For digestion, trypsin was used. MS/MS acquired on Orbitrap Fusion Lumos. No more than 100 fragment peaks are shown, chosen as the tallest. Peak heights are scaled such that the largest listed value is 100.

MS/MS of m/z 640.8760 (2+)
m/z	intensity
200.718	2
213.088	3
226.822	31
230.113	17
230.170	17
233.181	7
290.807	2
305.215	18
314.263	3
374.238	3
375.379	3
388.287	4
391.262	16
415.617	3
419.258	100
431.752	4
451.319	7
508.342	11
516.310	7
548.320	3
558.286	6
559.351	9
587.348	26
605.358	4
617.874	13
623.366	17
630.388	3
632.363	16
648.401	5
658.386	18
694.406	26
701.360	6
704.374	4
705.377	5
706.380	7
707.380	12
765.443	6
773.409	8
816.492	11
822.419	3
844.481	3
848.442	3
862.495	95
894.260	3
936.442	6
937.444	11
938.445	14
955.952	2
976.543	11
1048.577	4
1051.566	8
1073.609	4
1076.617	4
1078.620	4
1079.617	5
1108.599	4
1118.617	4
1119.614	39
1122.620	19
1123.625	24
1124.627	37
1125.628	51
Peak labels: 451.319 y1 +K(+304.21), 508.342 y2 +G, 623.366 y3 +S(+27.99), 694.406 y4 +A, 765.443 y5 +A, 862.495 y6 +P, 431.752 y6(2+), 419.258 b1 +(+304.21)-N, 516.310 b2 +P, 587.348 b3 +A, 658.386 b4 +A, 773.409 b5 +S(+27.99), 605.358 y3-18, 844.481 y6-18, 391.262 a1, 559.351 a3, 630.388 a4, 632.363 precursor-17(2+), 305.215 tag ion
Peptide matches:
  (+304.21)-NPAAS(+27.99)GK(+304.21) 0.90
Modified residues: a TMTpro tag on the N-terminus, formylation on S5 and a TMTpro tag on K7; Chemical formula: C43[13C]14H95N11[15N]4O17; Calculated mass: 1279.7381 Da; Mass error: -0.5 ppm; Backbone bonds with an ion: 6 of 6; Taxon: Bdellovibrio bacteriovorus; Measured neutral mass: 1279.737 Da; Stretches of unproven order: none